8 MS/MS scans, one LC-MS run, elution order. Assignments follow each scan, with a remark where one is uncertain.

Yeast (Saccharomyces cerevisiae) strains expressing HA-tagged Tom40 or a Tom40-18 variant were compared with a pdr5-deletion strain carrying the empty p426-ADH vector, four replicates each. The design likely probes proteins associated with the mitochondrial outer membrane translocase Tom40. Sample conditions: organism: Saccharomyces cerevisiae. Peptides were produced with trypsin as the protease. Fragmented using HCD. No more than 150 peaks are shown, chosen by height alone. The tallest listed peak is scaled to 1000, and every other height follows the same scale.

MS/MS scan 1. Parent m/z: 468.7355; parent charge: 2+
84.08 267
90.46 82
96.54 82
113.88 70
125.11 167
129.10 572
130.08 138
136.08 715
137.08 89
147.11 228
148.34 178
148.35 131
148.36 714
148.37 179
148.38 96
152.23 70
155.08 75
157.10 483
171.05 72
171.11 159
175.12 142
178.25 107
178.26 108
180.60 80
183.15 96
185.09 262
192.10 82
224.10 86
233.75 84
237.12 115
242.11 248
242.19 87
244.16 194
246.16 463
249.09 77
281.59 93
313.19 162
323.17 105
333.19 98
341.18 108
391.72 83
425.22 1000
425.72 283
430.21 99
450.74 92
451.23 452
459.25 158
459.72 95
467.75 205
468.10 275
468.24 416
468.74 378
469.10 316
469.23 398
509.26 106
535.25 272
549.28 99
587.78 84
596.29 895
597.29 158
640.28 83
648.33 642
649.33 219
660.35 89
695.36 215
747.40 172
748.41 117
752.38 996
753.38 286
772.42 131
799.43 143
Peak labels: 425.22 y_9^2, 752.38 y_8, 596.29 y_6, 129.10 y_1-18, 157.10 a_2, 468.74 precursor^2, 753.38 y_8 iso1, 425.72 y_9^2 iso1, 84.08 immonium K-17, 185.09 b_2, 242.11 b_3, 147.11 y_1, 695.36 y_7, 313.19 a_4, 597.29 y_6 iso1, 130.08 y_1-17, 341.18 b_4, 509.26 y_5, 323.17 b_4-18, 459.72 precursor-18^2, 224.10 b_3-18
Sequence: SPGVSSSSTK
Conf.: 0.99
Chemical formula: C37H65N11O17
Monoisotopic mass: 935.4560 Da
Mass error: +0.5 ppm
Share of listed intensity explained: 43%
Bond coverage: 6 of 9
Stretches of unproven order: S6-T9

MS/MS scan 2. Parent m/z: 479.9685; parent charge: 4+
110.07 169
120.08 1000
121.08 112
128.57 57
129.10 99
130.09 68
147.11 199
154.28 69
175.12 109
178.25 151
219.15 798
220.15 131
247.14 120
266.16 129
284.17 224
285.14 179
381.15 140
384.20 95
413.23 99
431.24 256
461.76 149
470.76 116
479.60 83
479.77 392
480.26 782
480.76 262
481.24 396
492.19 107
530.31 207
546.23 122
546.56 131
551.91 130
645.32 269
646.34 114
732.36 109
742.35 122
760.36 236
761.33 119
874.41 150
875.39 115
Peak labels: 120.08 immonium F, 219.15 a_2, 431.24 y_3, 760.36 y_6, 284.17 y_2, 530.31 y_4, 147.11 y_1, 285.14 FH internal, 110.07 immonium H, 874.41 y_7, 381.15 QDH internal, 220.15 a_2 iso1, 266.16 y_2-18, 742.35 y_6-18, 247.14 b_2, 121.08 immonium F iso1, 129.10 y_1-18, 413.23 y_3-18, 130.09 y_1-17
Sequence: FVQDHQSSNNDDVFHK
Conf.: 0.90
Chemical formula: C82H117N25O29
Monoisotopic mass: 1915.8449 Da
Mass error: -0.0 ppm
Share of listed intensity explained: 53%
Bond coverage: 7 of 15
Stretches of unproven order: F1-V2, Q3-N9

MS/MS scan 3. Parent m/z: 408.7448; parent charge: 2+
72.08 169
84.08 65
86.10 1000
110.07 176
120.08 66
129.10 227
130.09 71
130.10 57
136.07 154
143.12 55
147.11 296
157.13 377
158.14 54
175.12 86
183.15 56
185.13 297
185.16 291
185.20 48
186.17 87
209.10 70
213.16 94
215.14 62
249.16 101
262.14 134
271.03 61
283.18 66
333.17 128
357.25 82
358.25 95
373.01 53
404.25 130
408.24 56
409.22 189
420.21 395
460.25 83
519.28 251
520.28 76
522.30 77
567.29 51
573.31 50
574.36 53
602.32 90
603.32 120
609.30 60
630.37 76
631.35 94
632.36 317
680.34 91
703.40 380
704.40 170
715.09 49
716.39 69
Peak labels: 86.10 immonium L/I, 420.21 y_4, 703.40 y_7, 157.13 a_2, 632.36 y_6, 185.13 b_2, 147.11 y_1, 185.16 IV-28 internal, 519.28 y_5, 129.10 y_1-18, 704.40 y_7 iso1, 72.08 immonium V, 262.14 y_2, 333.17 y_3, 213.16 IV internal, 186.17 IV-28 internal iso1, 520.28 y_5 iso1, 130.09 y_1-17, 84.08 immonium K-17, 130.10 y_1-18 iso1, 158.14 a_2 iso1
Sequence: IAIVSADK
Conf.: 0.99
Chemical formula: C36H65N9O12
Monoisotopic mass: 815.4753 Da
Mass error: -0.3 ppm
Share of listed intensity explained: 66%
Bond coverage: 7 of 7
Stretches of unproven order: none

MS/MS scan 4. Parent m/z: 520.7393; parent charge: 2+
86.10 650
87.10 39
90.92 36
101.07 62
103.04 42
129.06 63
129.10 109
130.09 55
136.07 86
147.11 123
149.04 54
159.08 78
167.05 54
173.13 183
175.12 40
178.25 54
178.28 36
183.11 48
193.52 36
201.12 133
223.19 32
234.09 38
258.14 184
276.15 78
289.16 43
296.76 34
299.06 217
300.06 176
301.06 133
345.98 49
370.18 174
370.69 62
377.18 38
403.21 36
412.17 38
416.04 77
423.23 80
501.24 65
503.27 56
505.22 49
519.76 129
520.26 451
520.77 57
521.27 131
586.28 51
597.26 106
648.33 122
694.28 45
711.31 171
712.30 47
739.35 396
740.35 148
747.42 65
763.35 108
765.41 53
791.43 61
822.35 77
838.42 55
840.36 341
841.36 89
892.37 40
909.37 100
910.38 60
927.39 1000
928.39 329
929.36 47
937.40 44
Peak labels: 927.39 y_7, 86.10 immonium L/I, 840.36 y_6, 928.39 y_7 iso1, 258.14 y_2-18, 173.13 a_2, 711.31 y_5, 201.12 b_2, 147.11 y_1, 129.10 y_1-18, 597.26 y_4, 909.37 y_7-18, 841.36 y_6 iso1, 423.23 y_3, 276.15 y_2, 822.35 y_6-18, 130.09 y_1-17, 183.11 b_2-18, 694.28 y_5-17, 87.10 immonium L/I iso1, 412.17 y_6-17^2
Sequence: ISENC[+71.0371]FEK
Conf.: 0.90

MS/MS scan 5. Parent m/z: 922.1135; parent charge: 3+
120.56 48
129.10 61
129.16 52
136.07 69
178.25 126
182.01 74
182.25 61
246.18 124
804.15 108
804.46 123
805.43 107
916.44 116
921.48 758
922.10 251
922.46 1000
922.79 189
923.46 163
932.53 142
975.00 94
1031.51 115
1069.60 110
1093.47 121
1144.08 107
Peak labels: 932.53 y_9, 804.46 y_8, 1093.47 b_9, 916.44 precursor-17^3, 1069.60 y_10, 136.07 immonium Y, 129.10 y_1-18
Sequence: ADYESHNLYTC[+71.0371]EVVHKTSSSPVVK
Conf.: 0.60
Alternatives: something else 0.40

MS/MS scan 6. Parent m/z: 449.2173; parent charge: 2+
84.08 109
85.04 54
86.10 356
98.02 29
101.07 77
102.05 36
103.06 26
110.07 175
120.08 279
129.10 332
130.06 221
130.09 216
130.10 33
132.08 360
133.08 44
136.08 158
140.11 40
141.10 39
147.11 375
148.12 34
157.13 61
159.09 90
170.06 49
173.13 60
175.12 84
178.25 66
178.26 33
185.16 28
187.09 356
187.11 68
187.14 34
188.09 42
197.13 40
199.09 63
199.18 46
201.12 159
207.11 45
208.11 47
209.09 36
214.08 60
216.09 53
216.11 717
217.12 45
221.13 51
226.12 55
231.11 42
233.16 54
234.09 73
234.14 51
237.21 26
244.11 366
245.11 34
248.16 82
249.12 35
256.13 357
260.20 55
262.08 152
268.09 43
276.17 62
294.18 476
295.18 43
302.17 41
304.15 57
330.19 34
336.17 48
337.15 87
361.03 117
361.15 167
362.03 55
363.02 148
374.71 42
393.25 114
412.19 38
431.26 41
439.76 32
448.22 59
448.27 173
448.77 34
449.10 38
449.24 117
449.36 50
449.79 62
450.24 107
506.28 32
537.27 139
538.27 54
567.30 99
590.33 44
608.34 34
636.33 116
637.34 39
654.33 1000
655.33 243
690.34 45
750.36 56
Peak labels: 654.33 y_5, 216.11 a_2, 294.18 y_2, 147.11 y_1, 244.11 b_2, 129.10 y_1-18, 120.08 immonium F, 655.33 y_5 iso1, 130.09 y_1-17, 361.15 SC[+71.0371]V internal, 393.25 y_3, 84.08 immonium K-17, 567.30 y_4, 159.09 immonium W, 276.17 y_2-18, 217.12 a_2 iso1, 295.18 y_2 iso1, 412.19 y_6-17^2, 148.12 y_1 iso1, 245.11 b_2 iso1, 130.10 y_1-18 iso1
Sequence: GWSC[+71.0371]VFK
Conf.: 0.90

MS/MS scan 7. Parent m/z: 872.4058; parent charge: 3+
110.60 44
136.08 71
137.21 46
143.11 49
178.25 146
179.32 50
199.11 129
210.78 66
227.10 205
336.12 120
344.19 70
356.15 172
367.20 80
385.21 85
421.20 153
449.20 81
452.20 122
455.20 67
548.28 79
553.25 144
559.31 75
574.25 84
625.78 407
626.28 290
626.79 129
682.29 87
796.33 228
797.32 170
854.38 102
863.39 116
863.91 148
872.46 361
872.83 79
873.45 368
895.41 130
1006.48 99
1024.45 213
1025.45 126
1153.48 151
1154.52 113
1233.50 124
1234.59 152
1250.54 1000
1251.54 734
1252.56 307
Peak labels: 1250.54 y_10, 1251.54 y_10 iso1, 625.78 y_10^2, 1252.56 b_13, 626.28 y_10^2 iso1, 796.33 y_6, 1024.45 y_8, 227.10 PE internal, 356.15 PEE internal, 1234.59 b_13-18, 1153.48 y_9, 553.25 y_4, 895.41 y_7, 199.11 PE-28 internal, 1025.45 y_8 iso1, 1233.50 y_10-17, 452.20 y_3, 336.12 b_3, 682.29 y_5, 449.20 b_4, 548.28 b_5, 136.08 immonium Y
Sequence: YDGIVLATM[+15.9949]GAGSLPEEVNETC[+71.0371]MK
Conf.: 0.90

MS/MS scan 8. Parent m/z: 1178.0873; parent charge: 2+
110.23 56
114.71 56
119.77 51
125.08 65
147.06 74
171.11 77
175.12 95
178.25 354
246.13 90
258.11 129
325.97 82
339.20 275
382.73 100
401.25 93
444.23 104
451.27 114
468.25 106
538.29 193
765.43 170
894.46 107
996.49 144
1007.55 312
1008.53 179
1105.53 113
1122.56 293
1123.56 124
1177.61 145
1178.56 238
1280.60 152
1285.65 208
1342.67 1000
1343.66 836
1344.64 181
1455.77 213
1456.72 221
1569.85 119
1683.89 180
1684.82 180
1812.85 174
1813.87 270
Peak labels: 1342.67 y_11, 1343.66 y_11 iso1, 1007.55 y_8, 1122.56 y_9, 1813.87 y_15 iso1, 1455.77 y_12, 1285.65 y_10, 538.29 y_4, 1812.85 y_15, 765.43 y_6, 996.49 b_9-17, 1123.56 y_9 iso1, 451.27 y_3, 894.46 y_7, 444.23 b_4, 175.12 y_1, 171.11 b_2
Sequence: GLVC[+71.0371]VENNIGYDLENLSLYR
Conf.: 0.90